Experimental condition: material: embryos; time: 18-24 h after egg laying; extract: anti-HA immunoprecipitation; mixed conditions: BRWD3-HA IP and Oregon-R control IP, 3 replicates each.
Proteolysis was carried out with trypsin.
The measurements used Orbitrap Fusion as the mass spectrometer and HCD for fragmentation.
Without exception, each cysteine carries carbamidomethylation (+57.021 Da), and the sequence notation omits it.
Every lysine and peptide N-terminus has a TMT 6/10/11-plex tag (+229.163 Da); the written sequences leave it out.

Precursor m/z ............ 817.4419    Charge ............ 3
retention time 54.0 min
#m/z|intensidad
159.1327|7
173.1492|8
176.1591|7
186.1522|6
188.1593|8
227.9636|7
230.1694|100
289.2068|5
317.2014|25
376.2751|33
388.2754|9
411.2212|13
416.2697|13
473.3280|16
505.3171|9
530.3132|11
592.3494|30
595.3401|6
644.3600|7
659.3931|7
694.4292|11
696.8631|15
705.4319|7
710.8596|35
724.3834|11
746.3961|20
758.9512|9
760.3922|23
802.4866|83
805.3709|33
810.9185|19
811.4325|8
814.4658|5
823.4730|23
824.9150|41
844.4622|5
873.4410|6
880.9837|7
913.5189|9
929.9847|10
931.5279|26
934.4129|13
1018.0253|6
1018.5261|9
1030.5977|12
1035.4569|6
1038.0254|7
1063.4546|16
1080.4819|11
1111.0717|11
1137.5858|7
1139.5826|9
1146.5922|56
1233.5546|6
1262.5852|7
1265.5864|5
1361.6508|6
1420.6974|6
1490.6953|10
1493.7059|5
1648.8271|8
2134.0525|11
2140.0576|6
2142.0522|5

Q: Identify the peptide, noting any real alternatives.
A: SVNCDEEKVEPLSEK [firm]

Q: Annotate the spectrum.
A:
ion	m/z
y1	376.2751
y2	505.3171
y3	592.3494
y4	705.4319
y5	802.4866
y6	931.5279
y7	1030.5977
y8^2	694.4292
y9^2	758.9512
y10^2	823.4730
y11^2	880.9837
y13^2	1018.0253
b1	317.2014
b2	416.2697
b3	530.3132
b5	805.3709
b6	934.4129
b7	1063.4546
b8^2	710.8596
b9^2	760.3922
b10	1648.8271
b10^2	824.9150
b11^2	873.4410
b12^2	929.9847
b14^2	1038.0254
y6-18	913.5189
y10-18^2	814.4658
a1	289.2068
a2	388.2754
a7	1035.4569
precursor-18^3	811.4325
whole tag	230.1694
y13^2 13C	1018.5261